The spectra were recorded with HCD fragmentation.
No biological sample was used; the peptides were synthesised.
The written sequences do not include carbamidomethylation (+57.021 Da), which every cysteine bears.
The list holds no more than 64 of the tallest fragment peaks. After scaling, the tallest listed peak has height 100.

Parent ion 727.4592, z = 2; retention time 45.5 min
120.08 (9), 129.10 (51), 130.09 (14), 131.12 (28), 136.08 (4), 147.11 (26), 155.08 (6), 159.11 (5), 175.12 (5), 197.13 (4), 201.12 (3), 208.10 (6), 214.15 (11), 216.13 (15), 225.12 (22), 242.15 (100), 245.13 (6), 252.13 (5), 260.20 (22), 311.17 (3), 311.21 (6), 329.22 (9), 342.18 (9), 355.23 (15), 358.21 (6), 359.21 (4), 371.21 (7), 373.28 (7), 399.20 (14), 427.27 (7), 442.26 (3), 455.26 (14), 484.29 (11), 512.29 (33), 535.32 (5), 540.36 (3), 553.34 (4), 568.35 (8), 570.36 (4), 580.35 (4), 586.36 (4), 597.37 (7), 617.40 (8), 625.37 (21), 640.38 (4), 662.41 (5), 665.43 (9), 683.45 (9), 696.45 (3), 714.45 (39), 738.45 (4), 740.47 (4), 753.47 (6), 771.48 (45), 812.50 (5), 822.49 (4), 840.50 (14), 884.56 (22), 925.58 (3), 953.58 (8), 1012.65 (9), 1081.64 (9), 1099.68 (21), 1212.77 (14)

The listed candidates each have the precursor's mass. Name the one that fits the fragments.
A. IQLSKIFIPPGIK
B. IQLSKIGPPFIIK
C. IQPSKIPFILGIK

It's B: IQLSKIGPPFIIK.

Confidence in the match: 99%
Assigned peaks:
- immonium F, 120.08
- y1-H2O, 129.10
- y1-NH3, 130.09
- y1, 147.11
- int(GP), 155.08
- int(LS), 201.12
- a2, 214.15
- int(SK), 216.13
- b2-NH3, 225.12
- b2, 242.15
- int(PF), 245.13
- int(GPP), 252.13
- y2, 260.20
- int(LSK-H2O), 311.21
- int(LSK), 329.22
- int(PPF), 342.18
- b3, 355.23
- int(PFI), 358.21
- y3, 373.28
- int(GPPF), 399.20
- b4, 442.26
- int(PPFI), 455.26
- b5-NH3, 553.34
- int(PPFII), 568.35
- b5, 570.36
- y5, 617.40
- b6-H2O, 665.43
- b6, 683.45
- y6, 714.45
- b7, 740.47
- y7, 771.48
- y8, 884.56
- y9, 1012.65
- b10, 1081.64
- y10, 1099.68
- y11, 1212.77